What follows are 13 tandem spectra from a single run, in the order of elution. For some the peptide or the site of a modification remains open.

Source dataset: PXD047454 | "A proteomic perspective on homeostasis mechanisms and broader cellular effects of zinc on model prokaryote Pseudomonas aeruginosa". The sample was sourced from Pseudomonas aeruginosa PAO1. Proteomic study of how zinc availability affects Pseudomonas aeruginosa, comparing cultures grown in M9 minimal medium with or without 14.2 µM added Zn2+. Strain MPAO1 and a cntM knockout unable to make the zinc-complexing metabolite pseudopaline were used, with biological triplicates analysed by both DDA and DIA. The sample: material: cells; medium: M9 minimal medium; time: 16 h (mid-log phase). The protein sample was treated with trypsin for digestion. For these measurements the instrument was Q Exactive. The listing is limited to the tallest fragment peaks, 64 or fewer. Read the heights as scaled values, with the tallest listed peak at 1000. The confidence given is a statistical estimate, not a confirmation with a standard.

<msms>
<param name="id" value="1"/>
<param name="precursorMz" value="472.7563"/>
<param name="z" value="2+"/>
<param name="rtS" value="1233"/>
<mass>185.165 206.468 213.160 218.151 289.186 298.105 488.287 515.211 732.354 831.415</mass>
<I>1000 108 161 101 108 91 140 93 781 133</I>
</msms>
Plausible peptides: {"LVEDAQAAK": "99%"}
Modifications: none; Cleavages seen: 5 of 8; Taxon: Pseudomonas aeruginosa; Precursor neutral mass: 943.498 Da; Stretches of unproven order: E3-D4, A5-Q6, A8-K9
Fragment matches:
- 185.17: a2
- 213.16: b2
- 218.15: y2
- 289.19: y3
- 488.29: y5
- 732.35: y7
- 831.42: y8

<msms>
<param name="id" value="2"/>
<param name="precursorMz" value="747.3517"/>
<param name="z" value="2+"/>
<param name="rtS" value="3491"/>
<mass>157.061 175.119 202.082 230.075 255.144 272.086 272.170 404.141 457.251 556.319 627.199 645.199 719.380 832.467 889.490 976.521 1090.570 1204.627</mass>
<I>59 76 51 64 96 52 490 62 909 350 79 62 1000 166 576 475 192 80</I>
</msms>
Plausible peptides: {"SSDNNSGIYVGQPR": "50%", "SSDNNSGLYVGQPR": "50%"}
The I/L forms fit the peaks equally well.
Precursor neutral mass: 1492.689 Da
Fragment matches for the first candidate:
- 157.06: b2-H2O
- 175.12: y1
- 202.08: internal NS
- 230.08: internal DN
- 255.14: y2-NH3
- 272.09: b3-H2O
- 272.17: y2
- 404.14: b4
- 457.25: y4
- 556.32: y5
- 719.38: y6
- 832.47: y7
- 889.49: y8
- 976.52: y9
- 1090.57: y10

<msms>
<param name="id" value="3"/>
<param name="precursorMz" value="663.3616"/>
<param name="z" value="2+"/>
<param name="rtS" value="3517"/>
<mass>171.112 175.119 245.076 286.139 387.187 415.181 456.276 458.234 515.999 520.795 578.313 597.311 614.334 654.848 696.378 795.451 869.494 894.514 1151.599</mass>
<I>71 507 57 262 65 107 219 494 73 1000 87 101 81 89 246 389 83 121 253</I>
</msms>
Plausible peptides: {"LGDEVVVRPGER": "99%"}
Modifications: none; Cleavages seen: 6 of 11; Taxon: Pseudomonas aeruginosa; Precursor neutral mass: 1324.709 Da; Stretches of unproven order: L1-G2, P9-E11
Fragment matches:
- 171.11: b2
- 175.12: y1
- 245.08: internal DE
- 286.14: b3
- 387.19: a4
- 415.18: b4
- 456.28: y8(2+)
- 458.23: y4
- 520.80: y9(2+)
- 578.31: y10(2+)
- 597.31: y5-NH3
- 614.33: y5
- 654.85: parent-NH3(2+)
- 696.38: y6-NH3
- 795.45: y7-NH3
- 894.51: y8-NH3
- 1151.60: b11

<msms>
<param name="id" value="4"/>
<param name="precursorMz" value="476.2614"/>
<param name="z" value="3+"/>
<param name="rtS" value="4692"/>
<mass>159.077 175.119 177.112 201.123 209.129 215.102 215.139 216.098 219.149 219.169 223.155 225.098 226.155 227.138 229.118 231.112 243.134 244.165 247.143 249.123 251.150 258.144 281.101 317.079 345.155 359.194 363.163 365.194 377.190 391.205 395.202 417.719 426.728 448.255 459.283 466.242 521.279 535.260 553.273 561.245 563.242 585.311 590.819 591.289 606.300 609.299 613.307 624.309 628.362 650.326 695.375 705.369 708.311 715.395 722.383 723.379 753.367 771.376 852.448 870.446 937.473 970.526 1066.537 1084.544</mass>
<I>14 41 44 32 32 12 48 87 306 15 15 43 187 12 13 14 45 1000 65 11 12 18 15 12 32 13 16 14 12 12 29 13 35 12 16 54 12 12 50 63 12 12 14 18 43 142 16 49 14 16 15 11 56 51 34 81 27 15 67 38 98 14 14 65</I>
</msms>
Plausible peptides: {"VFTNIHSAVVDPK": "99%"}
Modifications: none; Cleavages seen: 7 of 12; Taxon: Pseudomonas aeruginosa; Precursor neutral mass: 1425.762 Da; Stretches of unproven order: V1-F2, T3-I5, P12-K13
Fragment matches:
- 159.08: internal SA
- 215.10: internal VD
- 216.10: internal TN
- 219.15: a2
- 223.16: internal IH-CO
- 225.10: internal HS
- 226.16: y2-H2O
- 227.14: y2-NH3
- 231.11: internal FT-H2O
- 244.17: y2
- 247.14: b2
- 249.12: internal FT
- 251.15: internal IH
- 258.14: internal SAV
- 345.16: internal FTN-H2O
- 359.19: y3
- 363.16: internal FTN
- 365.19: internal NIH
- 391.21: b7-H2O(2+)
- 395.20: internal HSAV
- 417.72: y8-H2O(2+)
- 426.73: y8(2+)
- 466.24: internal TNIH
- 590.82: y11(2+)
- 628.36: y6
- 715.40: y7
- 852.45: y8
- 870.45: b8

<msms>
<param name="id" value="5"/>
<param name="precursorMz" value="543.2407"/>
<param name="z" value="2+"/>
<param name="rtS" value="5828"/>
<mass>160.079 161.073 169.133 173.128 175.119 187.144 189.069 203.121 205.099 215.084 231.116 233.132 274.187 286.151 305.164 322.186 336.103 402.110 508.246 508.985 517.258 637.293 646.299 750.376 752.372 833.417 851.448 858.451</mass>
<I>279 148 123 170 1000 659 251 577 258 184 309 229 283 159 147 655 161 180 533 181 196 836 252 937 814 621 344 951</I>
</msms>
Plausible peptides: {"GMM[Oxidation]LEGEFR": "98%"}
Modifications: oxidation on M3; Cleavages seen: 6 of 8; Taxon: Pseudomonas aeruginosa; Precursor neutral mass: 1084.467 Da; Stretches of unproven order: G1-M2, G6-E7
Fragment matches:
- 161.07: a2
- 175.12: y1
- 189.07: b2
- 322.19: y2
- 336.10: b3
- 508.25: y4
- 637.29: y5
- 750.38: y6
- 833.42: y7-CH4SO

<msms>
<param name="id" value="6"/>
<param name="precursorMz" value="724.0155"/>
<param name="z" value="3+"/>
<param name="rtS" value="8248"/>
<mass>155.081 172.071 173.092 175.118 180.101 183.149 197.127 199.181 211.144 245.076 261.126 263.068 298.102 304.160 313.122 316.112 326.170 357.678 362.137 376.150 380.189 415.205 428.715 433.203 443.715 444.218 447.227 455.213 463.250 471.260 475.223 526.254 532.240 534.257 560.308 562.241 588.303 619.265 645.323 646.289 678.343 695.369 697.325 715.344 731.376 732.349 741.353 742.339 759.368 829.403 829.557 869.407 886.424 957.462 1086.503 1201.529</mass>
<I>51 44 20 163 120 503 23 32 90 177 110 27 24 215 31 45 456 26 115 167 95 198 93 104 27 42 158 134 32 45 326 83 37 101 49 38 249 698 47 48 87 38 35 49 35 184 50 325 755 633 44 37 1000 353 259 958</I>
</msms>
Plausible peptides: {"IM[Oxidation]DVLGNPIDEAGPIGEEER": "99%"}
Modifications: oxidation on M2; Cleavages seen: 17 of 19; Taxon: Pseudomonas aeruginosa; Precursor neutral mass: 2169.025 Da; Stretches of unproven order: I1-M2, P8-I9
Fragment matches:
- 155.08: internal GP
- 172.07: internal GN
- 175.12: y1
- 183.15: internal PI-CO
- 197.13: b2-CH4SO
- 211.14: internal PI
- 245.08: internal DE
- 261.13: b2
- 263.07: internal M[Oxidation]D
- 298.10: internal DEA-H2O
- 304.16: y2
- 316.11: internal DEA
- 326.17: internal PID
- 362.14: internal M[Oxidation]DV
- 376.15: b3
- 415.21: y7(2+)
- 433.20: y3
- 443.72: y8(2+)
- 447.23: a4
- 455.21: internal PIDE
- 475.22: b4
- 560.31: a5
- 562.24: y4
- 588.30: b5
- 619.27: y5
- 645.32: b6
- 695.37: b7-CH4SO
- 697.33: y13-H2O(2+)
- 731.38: a7
- 732.35: y6
- 741.35: b7-H2O
- 742.34: b7-NH3
- 759.37: b7
- 829.40: y7
- 886.42: y8
- 957.46: y9
- 1086.50: y10
- 1201.53: y11

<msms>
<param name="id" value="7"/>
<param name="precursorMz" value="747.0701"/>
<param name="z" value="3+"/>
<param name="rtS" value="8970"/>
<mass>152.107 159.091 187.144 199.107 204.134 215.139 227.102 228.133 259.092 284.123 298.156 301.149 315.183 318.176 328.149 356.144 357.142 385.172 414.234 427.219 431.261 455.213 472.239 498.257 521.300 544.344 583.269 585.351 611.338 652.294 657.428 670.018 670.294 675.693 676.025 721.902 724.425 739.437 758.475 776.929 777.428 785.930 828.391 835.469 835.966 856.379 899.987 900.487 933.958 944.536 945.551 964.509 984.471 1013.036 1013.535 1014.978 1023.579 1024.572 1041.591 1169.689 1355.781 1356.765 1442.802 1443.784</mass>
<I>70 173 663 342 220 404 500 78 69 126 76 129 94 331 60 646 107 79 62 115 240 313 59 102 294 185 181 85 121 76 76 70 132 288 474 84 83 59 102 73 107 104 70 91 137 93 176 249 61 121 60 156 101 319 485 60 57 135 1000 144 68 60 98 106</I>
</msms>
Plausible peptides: {"ITPEEVQSWKPGETLLLNGK": "99%"}
Modifications: none; Cleavages seen: 15 of 19; Taxon: Pseudomonas aeruginosa; Precursor neutral mass: 2238.188 Da; Stretches of unproven order: I1-T2, S8-W9, G12-E13, G19-K20
Fragment matches:
- 159.09: immonium W
- 187.14: a2
- 199.11: internal TP
- 204.13: y2
- 215.14: b2
- 227.10: internal PE
- 228.13: internal VQ
- 259.09: internal EE
- 284.12: internal PGE
- 301.15: y3-NH3
- 315.18: internal WK
- 318.18: y3
- 328.15: internal TPE
- 356.14: internal PEE
- 385.17: internal PGET
- 414.23: y4-NH3
- 431.26: y4
- 455.21: internal PEEV
- 498.26: internal PGETL
- 521.30: y10(2+)
- 544.34: y5
- 583.27: internal PEEVQ
- 585.35: y11(2+)
- 611.34: internal PGETLL
- 657.43: y6
- 675.69: y18(3+)
- 676.03: y18(3+) 13C
- 721.90: y13(2+)
- 758.48: y7
- 776.93: y14-H2O(2+)
- 777.43: y14-H2O(2+) 13C
- 785.93: y14(2+)
- 835.47: y15(2+)
- 835.97: y15(2+) 13C
- 899.99: y16(2+)
- 900.49: y16(2+) 13C
- 944.54: y9
- 964.51: y17(2+)
- 1013.04: y18(2+)
- 1013.54: y18(2+) 13C
- 1023.58: y10-H2O
- 1024.57: y10-NH3
- 1041.59: y10
- 1169.69: y11
- 1442.80: y13

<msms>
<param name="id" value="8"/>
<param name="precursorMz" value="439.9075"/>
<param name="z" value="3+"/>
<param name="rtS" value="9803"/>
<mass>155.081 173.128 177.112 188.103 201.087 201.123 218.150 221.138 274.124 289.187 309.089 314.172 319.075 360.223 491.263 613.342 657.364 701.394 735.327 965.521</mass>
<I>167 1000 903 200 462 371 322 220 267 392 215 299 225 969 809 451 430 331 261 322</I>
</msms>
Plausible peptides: {"TVAEIEALMAAAK": "90%"}
Modifications: none; Cleavages seen: 5 of 12; Taxon: Pseudomonas aeruginosa; Precursor neutral mass: 1316.701 Da; Stretches of unproven order: T1-V2, A3-L8, A12-K13
Fragment matches:
- 173.13: a2
- 201.09: internal AE
- 201.12: b2
- 218.15: y2
- 289.19: y3
- 314.17: internal AEI
- 360.22: y4
- 491.26: y5

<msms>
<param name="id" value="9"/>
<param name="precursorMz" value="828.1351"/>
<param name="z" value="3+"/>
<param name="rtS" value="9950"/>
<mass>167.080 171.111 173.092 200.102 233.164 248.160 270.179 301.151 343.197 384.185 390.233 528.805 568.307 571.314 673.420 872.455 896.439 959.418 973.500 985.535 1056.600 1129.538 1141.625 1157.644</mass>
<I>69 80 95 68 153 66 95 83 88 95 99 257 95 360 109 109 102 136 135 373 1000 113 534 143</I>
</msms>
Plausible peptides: {"FIGDKPDVIVGIATPSAQALVAATK": "90%"}
Modifications: none; Cleavages seen: 8 of 24; Taxon: Pseudomonas aeruginosa; Precursor neutral mass: 2481.383 Da; Stretches of unproven order: F1-V8, V10-G11, I12-A13, P15-Q18, A19-V21, T24-K25
Fragment matches:
- 171.11: internal IG
- 173.09: internal AT
- 200.10: internal AQ
- 233.16: a2
- 248.16: y2
- 270.18: internal IVG
- 301.15: internal GDK
- 343.20: internal GIAT
- 384.19: internal PSAQ
- 390.23: y4
- 528.81: y11(2+)
- 568.31: internal PSAQAL
- 571.31: b11(2+)
- 673.42: y7
- 872.46: b8
- 985.54: b9
- 1056.60: y11
- 1141.63: b11
- 1157.64: y12

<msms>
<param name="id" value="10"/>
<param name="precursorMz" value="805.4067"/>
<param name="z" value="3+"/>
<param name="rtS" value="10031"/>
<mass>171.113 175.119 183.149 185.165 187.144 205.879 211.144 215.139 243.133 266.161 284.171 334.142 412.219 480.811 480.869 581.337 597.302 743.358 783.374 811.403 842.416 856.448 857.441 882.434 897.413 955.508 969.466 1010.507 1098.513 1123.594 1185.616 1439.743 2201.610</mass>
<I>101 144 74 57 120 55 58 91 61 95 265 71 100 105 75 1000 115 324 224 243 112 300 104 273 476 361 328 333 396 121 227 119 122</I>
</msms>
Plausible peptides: {"LPSTTNEIVFTIESADDPSIHK": "90%"}
Modifications: none; Cleavages seen: 10 of 21; Taxon: Pseudomonas aeruginosa; Precursor neutral mass: 2413.198 Da; Stretches of unproven order: L1-P2, S3-E7, F10-I12, P18-I20, H21-K22
Fragment matches:
- 183.15: a2
- 187.14: internal TI-CO
- 211.14: b2
- 215.14: internal TI
- 243.13: internal EI
- 266.16: y2-H2O
- 284.17: y2
- 581.34: y5
- 597.30: y11-H2O(2+)
- 743.36: b7
- 811.40: y7
- 856.45: b8
- 882.43: y8
- 955.51: b9
- 969.47: y9
- 1098.51: y10
- 1185.62: b11-H2O

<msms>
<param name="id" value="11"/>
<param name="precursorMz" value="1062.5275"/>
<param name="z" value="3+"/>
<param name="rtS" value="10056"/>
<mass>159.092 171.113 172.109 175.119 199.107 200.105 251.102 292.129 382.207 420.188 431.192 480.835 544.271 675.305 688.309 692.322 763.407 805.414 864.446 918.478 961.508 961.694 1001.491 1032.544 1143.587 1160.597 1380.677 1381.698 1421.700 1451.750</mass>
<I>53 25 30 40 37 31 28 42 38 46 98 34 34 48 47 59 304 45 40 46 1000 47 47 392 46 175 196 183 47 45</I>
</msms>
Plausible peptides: {"LSYEQAIANKPAFDWAGYQAPTPSFTGVR": "90%"}
Modifications: none; Cleavages seen: 9 of 28; Taxon: Pseudomonas aeruginosa; Precursor neutral mass: 3184.561 Da; Stretches of unproven order: L1-A6, A8-A16, G17-Y18, P23-V28
Fragment matches:
- 159.09: immonium W
- 171.11: internal PT-CO
- 172.11: internal QA-CO
- 175.12: y1
- 199.11: internal PT
- 200.11: internal QA
- 251.10: internal SY
- 292.13: internal YQ
- 382.21: y7(2+)
- 420.19: internal AGYQ
- 431.19: internal PAFD
- 675.31: b6-NH3
- 688.31: internal PAFDWA
- 692.32: b6
- 763.41: y7
- 805.41: b7
- 864.45: y8
- 961.51: y9
- 1032.54: y10
- 1143.59: y11-NH3
- 1160.60: y11
- 1380.68: y13

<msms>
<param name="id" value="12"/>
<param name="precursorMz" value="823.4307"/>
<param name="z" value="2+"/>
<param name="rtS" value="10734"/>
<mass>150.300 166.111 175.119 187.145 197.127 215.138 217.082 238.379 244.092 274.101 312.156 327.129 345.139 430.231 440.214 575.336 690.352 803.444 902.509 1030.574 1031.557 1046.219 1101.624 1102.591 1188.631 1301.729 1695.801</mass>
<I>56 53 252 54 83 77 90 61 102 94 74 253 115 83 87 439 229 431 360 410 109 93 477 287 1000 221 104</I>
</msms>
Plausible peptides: {"AGDTLSAQVLDWTLR": "99%"}
Modifications: none; Cleavages seen: 10 of 14; Taxon: Pseudomonas aeruginosa; Precursor neutral mass: 1644.847 Da; Stretches of unproven order: A1-D3, W12-L14
Fragment matches:
- 175.12: y1
- 187.15: internal TL-CO
- 197.13: internal TL-H2O
- 215.14: internal TL
- 217.08: internal DT
- 244.09: b3
- 274.10: internal GDT
- 327.13: b4-H2O
- 345.14: b4
- 440.21: b5-H2O
- 575.34: y4
- 690.35: y5
- 803.44: y6
- 902.51: y7
- 1030.57: y8
- 1101.62: y9
- 1188.63: y10
- 1301.73: y11

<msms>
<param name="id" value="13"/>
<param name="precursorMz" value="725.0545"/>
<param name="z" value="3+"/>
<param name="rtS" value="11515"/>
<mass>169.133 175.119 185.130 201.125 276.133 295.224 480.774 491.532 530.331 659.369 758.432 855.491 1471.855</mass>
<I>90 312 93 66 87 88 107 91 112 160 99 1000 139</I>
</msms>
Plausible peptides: {"VGSASAGLTAFQDLPVELIER": "90%"}
Modifications: none; Cleavages seen: 5 of 20; Taxon: Pseudomonas aeruginosa; Precursor neutral mass: 2172.142 Da; Stretches of unproven order: V1-L14, L18-E20
Fragment matches:
- 175.12: y1
- 276.13: internal FQ
- 530.33: y4
- 659.37: y5
- 758.43: y6
- 855.49: y7